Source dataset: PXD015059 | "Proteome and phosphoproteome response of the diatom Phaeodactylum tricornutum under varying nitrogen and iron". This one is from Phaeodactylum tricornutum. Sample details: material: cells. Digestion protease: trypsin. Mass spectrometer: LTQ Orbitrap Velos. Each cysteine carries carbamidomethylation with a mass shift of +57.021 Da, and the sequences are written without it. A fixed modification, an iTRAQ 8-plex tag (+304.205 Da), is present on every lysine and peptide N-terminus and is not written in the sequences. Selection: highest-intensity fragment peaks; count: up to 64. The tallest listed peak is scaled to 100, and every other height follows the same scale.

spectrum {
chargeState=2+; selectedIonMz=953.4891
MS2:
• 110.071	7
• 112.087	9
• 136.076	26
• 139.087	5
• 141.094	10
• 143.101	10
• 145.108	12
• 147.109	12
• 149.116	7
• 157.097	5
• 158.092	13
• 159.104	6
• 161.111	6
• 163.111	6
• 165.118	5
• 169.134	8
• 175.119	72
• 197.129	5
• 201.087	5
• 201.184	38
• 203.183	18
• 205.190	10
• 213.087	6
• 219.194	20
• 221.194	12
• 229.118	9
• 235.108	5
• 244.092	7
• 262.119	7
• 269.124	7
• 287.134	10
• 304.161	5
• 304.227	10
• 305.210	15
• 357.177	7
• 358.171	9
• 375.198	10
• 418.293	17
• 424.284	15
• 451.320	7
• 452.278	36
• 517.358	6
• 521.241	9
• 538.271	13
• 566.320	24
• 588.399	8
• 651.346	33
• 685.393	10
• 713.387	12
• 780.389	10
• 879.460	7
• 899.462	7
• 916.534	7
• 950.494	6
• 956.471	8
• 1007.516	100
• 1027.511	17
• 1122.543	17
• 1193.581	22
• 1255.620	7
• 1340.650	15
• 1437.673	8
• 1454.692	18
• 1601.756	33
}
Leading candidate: FNFADGAVELYAER - 0.99
Mods: only the fixed ones
Theoretical neutral mass: 1904.9575 Da
Mass error: +3.2 ppm
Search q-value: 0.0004
Taxon: Phaeodactylum tricornutum
Assignments:
1007.52 y9
175.12 y1
452.28 b1
651.35 y5
136.08 imm(Y)
566.32 b2
1193.58 y11
1454.69 y13
1027.51 b7
1122.54 y10
305.21 whole tag
424.28 a1
1340.65 y12
158.09 y1-NH3
713.39 b3
287.13 y2-NH3
685.39 a3
780.39 y6
375.20 y3
358.17 y3-NH3
229.12 int VE
112.09 imm(R-NH3)
521.24 y4-NH3
1437.67 y13-NH3
956.47 b6
879.46 y7
357.18 int GAVE
899.46 b5
1255.62 b9
244.09 int ADG
262.12 int NF
950.49 y8
304.16 y2
235.11 int YA
201.09 int AE